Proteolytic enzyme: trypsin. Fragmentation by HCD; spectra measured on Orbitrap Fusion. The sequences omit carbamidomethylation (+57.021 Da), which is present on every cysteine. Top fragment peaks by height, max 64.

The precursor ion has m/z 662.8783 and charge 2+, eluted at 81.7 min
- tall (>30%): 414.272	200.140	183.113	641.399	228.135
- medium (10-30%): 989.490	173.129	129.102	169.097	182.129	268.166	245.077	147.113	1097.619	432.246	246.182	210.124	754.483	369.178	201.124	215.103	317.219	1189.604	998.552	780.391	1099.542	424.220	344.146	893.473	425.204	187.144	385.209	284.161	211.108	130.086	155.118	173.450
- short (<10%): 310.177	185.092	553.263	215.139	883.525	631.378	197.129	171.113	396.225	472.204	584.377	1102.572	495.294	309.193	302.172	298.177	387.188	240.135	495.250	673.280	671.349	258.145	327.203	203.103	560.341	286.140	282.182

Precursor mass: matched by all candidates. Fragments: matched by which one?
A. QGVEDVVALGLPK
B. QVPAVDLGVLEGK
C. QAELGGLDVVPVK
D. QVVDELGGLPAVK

Choice D, QVVDELGGLPAVK.

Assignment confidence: 0.99
What each peak is:
147.11: y1
246.18: y2
317.22: y3
414.27: y4
584.38: y6
641.40: y7
754.48: y8
883.53: y9
998.55: y10
1097.62: y11
228.14: b2
327.20: b3
129.10: y1-H2O
130.09: y1-NH3
210.12: b2-H2O
211.11: b2-NH3
309.19: b3-H2O
310.18: b3-NH3
424.22: b4-H2O
425.20: b4-NH3
553.26: b5-H2O
780.39: b8-H2O
893.47: b9-H2O
200.14: a2
169.10: internal-PA
171.11: internal-LG
215.10: internal-VD
245.08: internal-DE
268.17: internal-GLP
282.18: internal-LPA
344.15: internal-VDE